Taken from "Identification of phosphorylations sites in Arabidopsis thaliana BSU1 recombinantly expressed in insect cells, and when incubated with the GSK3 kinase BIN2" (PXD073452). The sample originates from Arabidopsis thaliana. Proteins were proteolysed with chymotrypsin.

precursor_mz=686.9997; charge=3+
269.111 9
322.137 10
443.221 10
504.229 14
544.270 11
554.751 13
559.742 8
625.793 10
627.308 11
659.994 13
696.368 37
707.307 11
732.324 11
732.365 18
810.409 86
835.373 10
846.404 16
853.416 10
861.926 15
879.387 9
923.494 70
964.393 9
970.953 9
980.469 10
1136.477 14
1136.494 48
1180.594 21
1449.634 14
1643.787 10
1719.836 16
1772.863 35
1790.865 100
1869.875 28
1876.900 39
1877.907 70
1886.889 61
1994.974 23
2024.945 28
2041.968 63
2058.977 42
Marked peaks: y2 +SY = 269.111, y6 = 696.368, y7 +N = 810.409, y8 +L = 923.494, y10 +QE = 1180.594, y14 = 1643.787, y15 +E = 1772.863, y16 +N = 1886.889, b5 = 544.270, b7 +ST = 732.365, b8 +M(+15.99) = 879.387, b9^2 +Q = 504.229, b10 +E = 1136.494, b15 = 1719.836, b16 +A = 1790.865, b17 +S = 1877.907, y3-H2O = 322.137, y16-NH3 = 1869.875, y17-NH3^2 = 970.953, b10-H2O^2 = 559.742, precursor = 2058.977, internal ANEK = 443.221
Hits:
1. TANEKSTM(+15.99)QELNSRLASY [almost certain, 99%]
Modified residues: oxidation on M8 | Elemental formula: C84H139N25O33S | Mass error: +4.1 ppm | Intensity explained: 69% | Taxon: Homo sapiens | Order taken from the database: T1-A2, S6-T7, S13-L15